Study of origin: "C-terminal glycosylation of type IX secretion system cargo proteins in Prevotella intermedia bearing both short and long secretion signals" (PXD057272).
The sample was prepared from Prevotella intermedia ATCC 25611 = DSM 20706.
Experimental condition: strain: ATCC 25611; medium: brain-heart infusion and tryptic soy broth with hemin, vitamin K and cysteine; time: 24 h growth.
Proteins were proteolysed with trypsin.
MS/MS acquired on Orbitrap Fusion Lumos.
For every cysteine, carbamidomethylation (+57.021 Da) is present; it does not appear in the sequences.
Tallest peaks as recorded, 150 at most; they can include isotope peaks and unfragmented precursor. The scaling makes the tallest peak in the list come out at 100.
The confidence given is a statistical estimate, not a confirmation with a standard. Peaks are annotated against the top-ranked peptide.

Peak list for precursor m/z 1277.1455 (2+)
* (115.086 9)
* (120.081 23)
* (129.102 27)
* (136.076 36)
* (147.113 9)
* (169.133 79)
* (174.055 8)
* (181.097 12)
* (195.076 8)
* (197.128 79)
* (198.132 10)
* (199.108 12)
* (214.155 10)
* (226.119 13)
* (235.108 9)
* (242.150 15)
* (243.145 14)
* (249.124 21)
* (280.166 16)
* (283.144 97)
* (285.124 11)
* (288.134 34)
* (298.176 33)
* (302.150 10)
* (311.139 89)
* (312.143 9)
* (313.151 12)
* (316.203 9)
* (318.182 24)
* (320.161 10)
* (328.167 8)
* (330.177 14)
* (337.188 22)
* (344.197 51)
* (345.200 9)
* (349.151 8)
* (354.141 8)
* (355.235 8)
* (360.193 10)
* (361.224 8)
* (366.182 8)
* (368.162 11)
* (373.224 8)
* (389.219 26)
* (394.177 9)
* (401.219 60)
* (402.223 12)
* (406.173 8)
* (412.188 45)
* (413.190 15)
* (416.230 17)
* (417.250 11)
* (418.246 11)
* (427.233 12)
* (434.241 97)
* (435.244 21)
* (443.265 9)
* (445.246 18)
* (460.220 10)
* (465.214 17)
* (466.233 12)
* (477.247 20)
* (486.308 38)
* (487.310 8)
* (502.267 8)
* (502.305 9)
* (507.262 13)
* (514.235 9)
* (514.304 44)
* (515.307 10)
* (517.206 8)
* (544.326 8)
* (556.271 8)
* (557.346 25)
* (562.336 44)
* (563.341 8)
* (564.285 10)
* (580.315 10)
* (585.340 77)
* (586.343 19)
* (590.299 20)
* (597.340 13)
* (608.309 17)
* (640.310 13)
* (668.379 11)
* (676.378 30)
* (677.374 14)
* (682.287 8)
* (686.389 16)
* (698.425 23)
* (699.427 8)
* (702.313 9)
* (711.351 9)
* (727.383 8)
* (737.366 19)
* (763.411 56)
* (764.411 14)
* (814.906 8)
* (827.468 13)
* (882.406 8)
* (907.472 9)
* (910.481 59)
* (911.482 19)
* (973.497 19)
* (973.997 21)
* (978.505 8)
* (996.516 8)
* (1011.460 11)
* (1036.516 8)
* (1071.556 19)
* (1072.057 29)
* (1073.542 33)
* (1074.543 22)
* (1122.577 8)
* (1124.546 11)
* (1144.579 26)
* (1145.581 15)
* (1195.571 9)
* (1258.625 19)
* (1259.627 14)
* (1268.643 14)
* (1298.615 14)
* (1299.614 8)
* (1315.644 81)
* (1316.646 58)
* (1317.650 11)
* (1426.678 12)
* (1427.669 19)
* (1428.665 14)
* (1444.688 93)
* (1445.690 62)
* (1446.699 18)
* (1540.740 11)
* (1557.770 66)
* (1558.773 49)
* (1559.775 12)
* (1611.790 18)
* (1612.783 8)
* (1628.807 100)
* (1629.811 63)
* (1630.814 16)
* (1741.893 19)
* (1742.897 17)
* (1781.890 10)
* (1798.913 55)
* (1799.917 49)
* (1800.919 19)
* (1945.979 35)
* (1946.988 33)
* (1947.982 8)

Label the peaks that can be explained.
| m/z | ion |
|---|---|
| 147.11 | y1 +K |
| 337.19 | y2 +W(kyn) |
| 434.24 | y3 +P |
| 562.34 | y4 +K |
| 676.38 | y5 +N |
| 763.41 | y6 +S |
| 910.48 | y7 +F |
| 1073.54 | y8 +Y |
| 1144.58 | y9 +A |
| 1258.63 | y10 +N |
| 1315.64 | y11 +G |
| 1444.69 | y12 +E |
| 1557.77 | y13 +I |
| 1628.81 | y14 +A |
| 814.91 | y14 2+ |
| 1741.89 | y15 +L |
| 1798.91 | y16 +G |
| 1945.98 | y17 +F |
| 973.50 | y17 2+ |
| 1071.56 | y19 2+ +PV |
| 311.14 | b2 +YF |
| 412.19 | b3 +T |
| 608.31 | b5 +PV |
| 996.52 | b9 |
| 129.10 | y1-H2O |
| 320.16 | y2-NH3 |
| 416.23 | y3-H2O |
| 544.33 | y4-H2O |
| 1298.62 | y11-NH3 |
| 1426.68 | y12-H2O |
| 1427.67 | y12-NH3 |
| 1540.74 | y13-NH3 |
| 1611.79 | y14-NH3 |
| 1781.89 | y16-NH3 |
| 394.18 | b3-H2O |
| 590.30 | b5-H2O |
| 737.37 | b6-H2O |
| 907.47 | b8-H2O |
| 978.51 | b9-H2O |
| 1195.57 | b21-NH3 2+ |
| 283.14 | a2 |
| 580.32 | a5 |
| 1268.64 | prec-NH3 2+ |
| 169.13 | internal PV-CO |
| 181.10 | internal TP-H2O |
| 197.13 | internal PV |
| 199.11 | internal TP |
| 235.11 | internal AY |
| 242.15 | internal GLA |
| 243.15 | internal NK |
| 249.12 | internal FT |
| 280.17 | internal TPV-H2O |
| 288.13 | internal PW(kyn) |
| 298.18 | internal TPV |
| 318.18 | internal FGL |
| 330.18 | internal SNK |
| 344.20 | internal PVF |
| 349.15 | internal NAY |
| 355.24 | internal GLAI |
| 389.22 | internal FGLA |
| 401.22 | internal PVFG |
| 406.17 | internal GNAY |
| 417.25 | internal VFGL |
| 427.23 | internal SNKP |
| 445.25 | internal FTPV |
| 477.25 | internal FSNK |
| 514.30 | internal PVFGL |
| 585.34 | internal PVFGLA |
| 120.08 | immonium F |
| 136.08 | immonium Y |
| 198.13 | internal PV isotope |
| 312.14 | b2 isotope |
| 345.20 | internal PVF isotope |
| 402.22 | internal PVFG isotope |
| 413.19 | b3 isotope |
| 435.24 | y3 isotope |
| 515.31 | internal PVFGL isotope |
| 563.34 | y4 isotope |
| 586.34 | internal PVFGLA isotope |
| 764.41 | y6 isotope |
| 911.48 | y7 isotope |
| 974.00 | y17 2+ isotope |
| 1072.06 | y19 2+ isotope |
| 1074.54 | y8 isotope |
| 1145.58 | y9 isotope |
| 1259.63 | y10 isotope |
| 1299.61 | y11-NH3 isotope |
| 1316.65 | y11 isotope |
| 1317.65 | y11 2nd isotope |
| 1428.67 | y12-NH3 isotope |
| 1445.69 | y12 isotope |
| 1446.70 | y12 2nd isotope |
| 1558.77 | y13 isotope |
| 1559.78 | y13 2nd isotope |
| 1612.78 | y14-NH3 isotope |
| 1629.81 | y14 isotope |
| 1630.81 | y14 2nd isotope |
| 1742.90 | y15 isotope |
| 1799.92 | y16 isotope |
| 1800.92 | y16 2nd isotope |
| 1946.99 | y17 isotope |
| 1947.98 | y17 2nd isotope |

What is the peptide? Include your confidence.
YFTPVFGLAIEGNAYFSNKPW(kyn)K, probability 90%